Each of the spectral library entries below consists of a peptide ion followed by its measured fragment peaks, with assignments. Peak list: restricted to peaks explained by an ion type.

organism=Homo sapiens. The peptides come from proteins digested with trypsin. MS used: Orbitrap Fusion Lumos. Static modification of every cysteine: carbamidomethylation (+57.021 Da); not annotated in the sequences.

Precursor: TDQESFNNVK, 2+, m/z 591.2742
120.080 [14] imm F
129.101 [48] y(1)-H2O
130.085 [16] y(1)-NH3
147.112 [25] y(1)
189.086 [32] a(2)
199.071 [8] b(2)-H2O
217.081 [43] b(2)
240.098 [6] int. QE-H2O
244.092 [19] int. DQ
246.180 [13] y(2)
258.108 [12] int. QE
327.130 [14] b(3)-H2O
328.112 [7] b(3)-NH3
345.140 [21] b(3)
360.223 [15] y(3)
463.190 [8] int. SFNN
621.333 [32] y(5)
708.367 [100] y(6)
819.390 [14] y(7)-H2O
837.408 [75] y(7)
947.453 [7] y(8)-H2O
948.441 [40] y(8)-NH3
965.468 [27] y(8)
1080.493 [9] y(9)
Confidence: firm

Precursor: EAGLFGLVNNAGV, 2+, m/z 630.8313
118.086 [48] y(1)
120.080 [30] imm F
143.117 [19] int. GL-CO
158.092 [15] int. NA-CO
171.112 [10] int. GL
173.092 [22] a(2)
175.107 [100] y(2)
183.076 [38] b(2)-H2O
186.087 [22] int. NA
201.086 [14] b(2)
214.118 [19] int. VN
229.093 [58] int. NN
246.144 [17] y(3)
258.108 [46] b(3)
300.130 [42] int. NNA
318.181 [20] int. GLF
328.161 [23] int. VNN
343.197 [30] a(4)
353.182 [45] b(4)-H2O
357.153 [10] int. NNAG
371.194 [29] b(4)
399.199 [25] int. VNNA
457.207 [14] y(5)-NH3
474.232 [16] y(5)
490.267 [11] a(5)
500.252 [20] b(5)-H2O
518.261 [11] b(5)
556.276 [11] y(6)-NH3
557.272 [49] b(6)-H2O
573.299 [10] y(6)
575.282 [19] b(6)
660.371 [23] a(7)
670.356 [23] b(7)-H2O
688.366 [45] b(7)
726.378 [13] y(8)-NH3
759.434 [11] a(8)
769.428 [14] b(8)-H2O
787.433 [23] b(8)
873.451 [11] y(9)-NH3
901.483 [17] b(9)
998.495 [15] b(10)-NH3
1015.520 [12] b(10)
Confidence: firm